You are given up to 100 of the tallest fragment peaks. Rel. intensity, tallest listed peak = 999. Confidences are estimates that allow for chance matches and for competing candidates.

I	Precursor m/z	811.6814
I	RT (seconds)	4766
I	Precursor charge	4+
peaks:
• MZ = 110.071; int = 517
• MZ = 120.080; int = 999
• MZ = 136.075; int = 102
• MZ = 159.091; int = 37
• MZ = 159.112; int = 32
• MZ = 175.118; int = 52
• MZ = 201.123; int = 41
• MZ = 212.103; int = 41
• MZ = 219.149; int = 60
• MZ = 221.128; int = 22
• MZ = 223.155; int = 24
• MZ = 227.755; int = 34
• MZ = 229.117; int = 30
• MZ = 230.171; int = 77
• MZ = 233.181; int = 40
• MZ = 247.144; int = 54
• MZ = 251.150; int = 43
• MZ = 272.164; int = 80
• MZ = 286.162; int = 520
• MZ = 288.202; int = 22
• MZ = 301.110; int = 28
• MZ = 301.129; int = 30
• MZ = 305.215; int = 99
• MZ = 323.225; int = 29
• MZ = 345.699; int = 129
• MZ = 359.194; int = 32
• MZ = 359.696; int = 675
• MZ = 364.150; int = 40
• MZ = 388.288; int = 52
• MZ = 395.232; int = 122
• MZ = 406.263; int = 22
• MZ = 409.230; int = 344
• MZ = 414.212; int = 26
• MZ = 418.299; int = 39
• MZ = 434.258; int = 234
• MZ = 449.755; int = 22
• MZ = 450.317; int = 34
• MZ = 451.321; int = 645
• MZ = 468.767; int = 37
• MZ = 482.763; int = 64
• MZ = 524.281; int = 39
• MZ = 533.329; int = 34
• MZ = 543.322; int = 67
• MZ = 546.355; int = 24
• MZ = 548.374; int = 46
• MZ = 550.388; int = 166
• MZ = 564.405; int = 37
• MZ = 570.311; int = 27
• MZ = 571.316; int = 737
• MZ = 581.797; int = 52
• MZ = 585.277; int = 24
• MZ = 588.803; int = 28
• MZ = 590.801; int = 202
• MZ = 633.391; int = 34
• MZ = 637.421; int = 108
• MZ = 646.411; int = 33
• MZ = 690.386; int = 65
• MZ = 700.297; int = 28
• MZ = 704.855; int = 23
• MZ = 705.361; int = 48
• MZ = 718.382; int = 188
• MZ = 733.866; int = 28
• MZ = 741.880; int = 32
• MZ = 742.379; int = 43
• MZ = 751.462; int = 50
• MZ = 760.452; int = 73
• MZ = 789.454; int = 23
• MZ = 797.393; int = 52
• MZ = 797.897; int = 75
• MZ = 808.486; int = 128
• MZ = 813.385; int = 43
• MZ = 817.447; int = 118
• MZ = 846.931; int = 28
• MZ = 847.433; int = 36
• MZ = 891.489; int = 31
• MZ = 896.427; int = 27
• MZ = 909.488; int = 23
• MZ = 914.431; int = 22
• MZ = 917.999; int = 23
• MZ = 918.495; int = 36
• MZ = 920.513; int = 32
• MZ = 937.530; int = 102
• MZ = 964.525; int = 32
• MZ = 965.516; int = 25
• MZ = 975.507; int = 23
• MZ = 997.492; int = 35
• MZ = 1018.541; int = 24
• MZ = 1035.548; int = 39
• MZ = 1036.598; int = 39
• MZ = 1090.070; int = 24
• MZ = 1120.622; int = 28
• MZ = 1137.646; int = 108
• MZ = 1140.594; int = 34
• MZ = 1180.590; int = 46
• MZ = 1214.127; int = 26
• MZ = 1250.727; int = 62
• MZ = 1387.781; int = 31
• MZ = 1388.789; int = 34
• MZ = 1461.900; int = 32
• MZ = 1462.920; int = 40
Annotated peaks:
451.321  y1+
550.388  y2+
637.421  y3+
751.462  y4+
808.486  y5+
937.530  y6+
1036.598  y7+
1137.646  y8+
1250.727  y9+
1387.781  y10+
917.999  y14++
975.507  y15++
434.258  b1+
571.316  b2+
286.162  b2++
718.382  b3+
359.696  b3++
817.447  b4+
409.230  b4++
964.525  b5+
482.763  b5++
1180.590  b7+
590.801  b7++
704.855  b9++
797.393  b11++
846.931  b12++
920.513  y6-NH3+
1120.622  y8-NH3+
909.488  y14-NH3++
524.281  b6-H2O++
581.797  b7-H2O++
406.263  a1+
543.322  a2+
690.386  a3+
789.454  a4+
201.123  internal TV
219.149  internal FV-CO
223.155  internal HL-CO
229.117  internal DI
247.144  internal FV
251.150  internal HL
301.129  internal YH
364.150  internal FTD
414.212  internal YHL
110.071  imm. H
120.080  imm. F
136.075  imm. Y
305.215  intact tag
705.361  b9++ M+1
797.897  b11++ M+1
847.433  b12++ M+1
918.495  y14++ M+1
1388.789  y10+ M+1
Top hit: (+304.21)-EHFVFTDIDGQVYHLTVEGNSVK(+304.21) at M+1 (probable)
Modified residues: a TMTpro tag on the N-terminus and a TMTpro tag on K23
Monoisotopic mass: 3241.6905 Da
Matched intensity: 80%
From protein: WD repeat-containing protein 11 (WDR11, Q9BZH6)
Position in protein: 677-699

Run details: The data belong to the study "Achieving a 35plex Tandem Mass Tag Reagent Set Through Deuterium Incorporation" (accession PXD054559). Sample from Homo sapiens. Recorded for this sample: material: cells. Digested with trypsin. Method used for fragmentation: HCD.